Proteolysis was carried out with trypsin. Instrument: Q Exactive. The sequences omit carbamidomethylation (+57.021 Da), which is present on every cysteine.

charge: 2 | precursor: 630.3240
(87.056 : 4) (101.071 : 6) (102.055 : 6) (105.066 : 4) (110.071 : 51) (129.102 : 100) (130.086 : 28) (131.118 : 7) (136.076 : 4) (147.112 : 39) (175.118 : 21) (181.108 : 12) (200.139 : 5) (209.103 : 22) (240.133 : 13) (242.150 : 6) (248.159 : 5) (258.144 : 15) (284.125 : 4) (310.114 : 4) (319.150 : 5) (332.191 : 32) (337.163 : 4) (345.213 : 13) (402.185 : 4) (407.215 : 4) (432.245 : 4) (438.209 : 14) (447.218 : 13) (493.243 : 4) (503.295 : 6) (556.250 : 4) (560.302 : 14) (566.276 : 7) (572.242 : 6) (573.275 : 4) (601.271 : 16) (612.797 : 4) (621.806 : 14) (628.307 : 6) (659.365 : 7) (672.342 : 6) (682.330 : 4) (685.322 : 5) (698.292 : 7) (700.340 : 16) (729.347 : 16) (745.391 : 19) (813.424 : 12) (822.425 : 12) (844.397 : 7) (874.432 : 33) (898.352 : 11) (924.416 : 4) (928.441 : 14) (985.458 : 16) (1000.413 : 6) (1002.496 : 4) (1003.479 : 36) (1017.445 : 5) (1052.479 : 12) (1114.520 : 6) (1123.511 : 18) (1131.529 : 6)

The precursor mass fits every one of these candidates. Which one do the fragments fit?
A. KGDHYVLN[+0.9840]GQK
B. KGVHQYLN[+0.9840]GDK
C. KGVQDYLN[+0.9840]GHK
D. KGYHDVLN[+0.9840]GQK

KGDHYVLN[+0.9840]GQK, labeled A.

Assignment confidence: secure, 99%
Identified fragments: immonium Q (101.071), immonium H (110.071), y_1-H2O (129.102), y_1-NH3 (130.086), immonium Y (136.076), y_1 (147.112), y_2-NH3 (258.144), b_3-NH3 (284.125), internal GDH (310.114), y_3 (332.191), b_7²⁺ (407.215), b_4 (438.209), y_4 (447.218), b_9²⁺ (493.243), y_5 (560.302), y_10²⁺ (566.276), a_5 (573.275), b_5 (601.271), precursor-NH3²⁺ (621.806), y_6 (659.365), a_6 (672.342), b_6-H2O (682.330), b_6 (700.340), b_7 (813.424), y_7 (822.425), b_8 (928.441), b_9 (985.458), y_10-NH3 (1114.520), y_10 (1131.529)